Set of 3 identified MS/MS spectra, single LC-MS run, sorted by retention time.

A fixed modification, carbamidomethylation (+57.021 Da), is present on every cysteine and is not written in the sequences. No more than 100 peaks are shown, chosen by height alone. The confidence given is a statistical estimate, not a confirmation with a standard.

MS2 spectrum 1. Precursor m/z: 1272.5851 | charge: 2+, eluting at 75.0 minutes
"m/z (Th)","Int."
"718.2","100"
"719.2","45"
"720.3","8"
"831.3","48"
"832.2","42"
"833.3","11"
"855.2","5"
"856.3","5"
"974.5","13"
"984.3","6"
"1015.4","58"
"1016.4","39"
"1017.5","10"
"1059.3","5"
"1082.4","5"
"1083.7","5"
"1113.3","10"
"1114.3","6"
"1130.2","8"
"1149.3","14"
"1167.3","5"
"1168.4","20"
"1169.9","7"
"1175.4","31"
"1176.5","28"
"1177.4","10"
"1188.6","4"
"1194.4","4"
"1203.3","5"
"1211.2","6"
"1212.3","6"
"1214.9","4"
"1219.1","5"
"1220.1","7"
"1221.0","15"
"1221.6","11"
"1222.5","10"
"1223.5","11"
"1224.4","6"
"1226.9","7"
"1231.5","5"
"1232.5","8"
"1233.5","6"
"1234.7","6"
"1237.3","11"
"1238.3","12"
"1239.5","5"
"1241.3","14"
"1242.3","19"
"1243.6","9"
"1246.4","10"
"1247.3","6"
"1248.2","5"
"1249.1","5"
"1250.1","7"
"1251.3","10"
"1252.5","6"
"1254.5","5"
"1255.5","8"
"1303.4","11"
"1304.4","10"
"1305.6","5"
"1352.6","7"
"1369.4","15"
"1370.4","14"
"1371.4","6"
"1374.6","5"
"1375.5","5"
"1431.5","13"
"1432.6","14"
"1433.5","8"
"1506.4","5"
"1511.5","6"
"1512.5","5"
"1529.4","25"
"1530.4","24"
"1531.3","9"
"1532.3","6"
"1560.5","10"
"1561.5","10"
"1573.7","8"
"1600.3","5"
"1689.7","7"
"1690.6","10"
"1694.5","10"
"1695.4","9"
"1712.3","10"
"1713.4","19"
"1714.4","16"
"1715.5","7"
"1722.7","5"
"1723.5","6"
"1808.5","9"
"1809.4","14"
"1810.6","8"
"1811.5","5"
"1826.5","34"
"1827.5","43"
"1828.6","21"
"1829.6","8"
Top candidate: GVFCDYLEEGAQCPSLPSYVPR
Probability correct: 90%
Modifications: only the fixed ones; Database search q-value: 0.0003; Measured neutral mass: 2543.156 Da
Fragment matches:
mz,ion
718.2,y6
831.3,y7
1015.4,y9
1175.4,y10
1303.4,y11
1374.6,y12
1431.5,y13
1560.5,y14
1689.7,y15
1194.4,y20(2+)
855.2,b7
984.3,b8
1113.3,b9
1241.3,b11
1369.4,b12
1529.4,b13
1826.5,b16
974.5,y17-H2O(2+)
1511.5,b13-H2O
719.2,y6 M+1
1016.4,y9 M+1
1114.3,b9 M+1
1176.5,y10 M+1
1304.4,y11 M+1
1370.4,b12 M+1
1375.5,y12 M+1
1530.4,b13 M+1
1561.5,y14 M+1
1827.5,b16 M+1

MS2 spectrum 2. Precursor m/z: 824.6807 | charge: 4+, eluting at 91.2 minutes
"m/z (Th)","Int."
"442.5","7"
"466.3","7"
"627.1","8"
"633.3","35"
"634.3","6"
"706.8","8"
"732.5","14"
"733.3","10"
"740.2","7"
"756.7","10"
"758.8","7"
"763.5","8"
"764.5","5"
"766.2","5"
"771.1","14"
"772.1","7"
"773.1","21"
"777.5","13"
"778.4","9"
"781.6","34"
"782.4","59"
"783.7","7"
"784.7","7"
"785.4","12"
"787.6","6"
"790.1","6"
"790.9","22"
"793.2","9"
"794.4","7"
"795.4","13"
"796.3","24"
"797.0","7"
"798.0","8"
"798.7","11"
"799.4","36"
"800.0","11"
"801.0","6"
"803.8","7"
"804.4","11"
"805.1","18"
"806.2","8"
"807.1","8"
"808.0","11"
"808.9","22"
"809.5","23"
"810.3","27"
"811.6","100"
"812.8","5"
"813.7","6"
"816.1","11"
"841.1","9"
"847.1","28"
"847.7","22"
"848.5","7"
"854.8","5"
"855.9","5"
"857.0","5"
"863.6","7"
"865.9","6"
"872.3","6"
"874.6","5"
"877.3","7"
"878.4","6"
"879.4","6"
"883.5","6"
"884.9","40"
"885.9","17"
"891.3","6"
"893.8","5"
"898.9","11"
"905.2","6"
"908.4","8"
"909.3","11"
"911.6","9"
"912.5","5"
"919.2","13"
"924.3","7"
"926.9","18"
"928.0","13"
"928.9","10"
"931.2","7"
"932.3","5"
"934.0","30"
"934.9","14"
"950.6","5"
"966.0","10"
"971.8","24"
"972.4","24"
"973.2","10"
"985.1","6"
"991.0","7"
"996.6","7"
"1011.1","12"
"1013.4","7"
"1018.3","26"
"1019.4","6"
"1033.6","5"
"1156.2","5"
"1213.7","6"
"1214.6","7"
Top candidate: DGPLNM(+15.99)ILDDGGDLTNLIHTKYPQLLSGIR
Probability correct: 90%
Modifications: oxidation on M6; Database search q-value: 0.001; Measured neutral mass: 3294.694 Da
Fragment matches:
mz,ion
883.5,y8
1156.2,y21(2+)
1213.7,y22(2+)
884.9,y24(3+)
1214.6,b12
1011.1,b19(2+)

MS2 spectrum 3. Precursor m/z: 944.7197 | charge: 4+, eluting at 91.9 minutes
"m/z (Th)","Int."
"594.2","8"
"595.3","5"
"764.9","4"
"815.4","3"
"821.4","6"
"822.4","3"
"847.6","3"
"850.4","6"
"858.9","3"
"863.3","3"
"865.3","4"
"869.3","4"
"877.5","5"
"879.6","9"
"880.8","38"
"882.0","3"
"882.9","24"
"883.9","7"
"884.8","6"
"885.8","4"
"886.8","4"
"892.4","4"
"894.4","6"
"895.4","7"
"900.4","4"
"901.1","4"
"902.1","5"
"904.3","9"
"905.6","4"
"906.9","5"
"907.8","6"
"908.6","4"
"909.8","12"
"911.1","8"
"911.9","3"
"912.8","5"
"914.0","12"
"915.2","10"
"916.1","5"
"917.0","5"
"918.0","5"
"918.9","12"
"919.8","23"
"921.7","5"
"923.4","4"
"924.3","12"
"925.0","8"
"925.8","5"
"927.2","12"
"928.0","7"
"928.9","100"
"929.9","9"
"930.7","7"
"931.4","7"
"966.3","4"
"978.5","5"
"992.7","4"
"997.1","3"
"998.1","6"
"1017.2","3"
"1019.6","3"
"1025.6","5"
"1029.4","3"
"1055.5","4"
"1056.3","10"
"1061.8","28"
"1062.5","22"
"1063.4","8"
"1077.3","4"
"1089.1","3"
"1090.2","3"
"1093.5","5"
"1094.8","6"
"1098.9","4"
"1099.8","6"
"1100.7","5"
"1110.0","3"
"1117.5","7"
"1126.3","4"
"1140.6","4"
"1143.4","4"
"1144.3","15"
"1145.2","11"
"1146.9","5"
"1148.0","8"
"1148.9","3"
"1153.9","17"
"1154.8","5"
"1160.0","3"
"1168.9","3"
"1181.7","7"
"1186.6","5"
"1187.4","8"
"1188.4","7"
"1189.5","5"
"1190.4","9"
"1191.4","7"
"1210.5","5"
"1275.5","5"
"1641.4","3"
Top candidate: FAVYLPPQAESGKCPALYWLSGLTCTEQNFISK
Probability correct: 99%
Modifications: only the fixed ones; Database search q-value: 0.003; Measured neutral mass: 3774.850 Da
Fragment matches:
mz,ion
1061.8,y28(3+)
1153.9,y30(3+)
594.2,b5
1190.4,b21(2+)

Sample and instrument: Sample details: material: liver. The enzyme used for digestion was trypsin. Fragment ions were generated by CID. Fragments were measured at unit resolution, so match them within 0.5 m/z.